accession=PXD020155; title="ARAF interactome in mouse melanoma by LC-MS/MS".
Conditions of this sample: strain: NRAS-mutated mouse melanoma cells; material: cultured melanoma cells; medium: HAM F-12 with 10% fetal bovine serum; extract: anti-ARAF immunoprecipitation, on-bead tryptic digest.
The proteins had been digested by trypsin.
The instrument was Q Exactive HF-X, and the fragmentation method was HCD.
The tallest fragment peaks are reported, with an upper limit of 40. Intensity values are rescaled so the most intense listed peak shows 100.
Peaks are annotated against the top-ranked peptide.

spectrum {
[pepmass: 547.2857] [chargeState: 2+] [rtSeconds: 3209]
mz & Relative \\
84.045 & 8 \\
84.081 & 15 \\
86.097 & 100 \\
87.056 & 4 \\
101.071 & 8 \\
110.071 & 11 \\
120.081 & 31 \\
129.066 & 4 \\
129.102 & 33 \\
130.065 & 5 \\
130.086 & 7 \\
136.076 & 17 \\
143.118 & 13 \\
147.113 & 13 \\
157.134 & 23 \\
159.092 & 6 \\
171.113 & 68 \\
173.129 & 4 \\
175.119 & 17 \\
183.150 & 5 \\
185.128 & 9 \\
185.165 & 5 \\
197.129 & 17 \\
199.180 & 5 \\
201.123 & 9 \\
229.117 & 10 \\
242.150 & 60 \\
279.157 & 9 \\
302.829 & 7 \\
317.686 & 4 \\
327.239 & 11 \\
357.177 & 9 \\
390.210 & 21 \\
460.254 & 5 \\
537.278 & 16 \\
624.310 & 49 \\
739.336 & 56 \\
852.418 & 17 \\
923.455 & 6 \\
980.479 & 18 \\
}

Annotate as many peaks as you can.
mz,ion
175.119,y(1) +R
390.210,y(4) +GSA
537.278,y(5) +F
624.310,y(6) +S
739.336,y(7) +D
852.418,y(8) +L
923.455,y(9) +A
980.479,y(10) +G
171.113,b(2) +LG
242.150,b(3) +A
143.118,a(2)
101.071,internal GA-CO
129.066,internal GA
157.134,internal AL-CO
185.128,internal AL
201.123,internal LD-CO
229.117,internal LD
357.177,internal GALD
86.097,imm L/I
120.081,imm F

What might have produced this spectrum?
LGALDSFGSAR
Conf.: confident, 99%

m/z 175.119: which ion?
The ion observed at m/z 175.119 is y(1). It represents the last residue (R), charge 1+.

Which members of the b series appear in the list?
b2 and b3.

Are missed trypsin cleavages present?
None.

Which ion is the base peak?
What appears at m/z 86.097 is imm L/I, namely the immonium ion of leucine or isoleucine.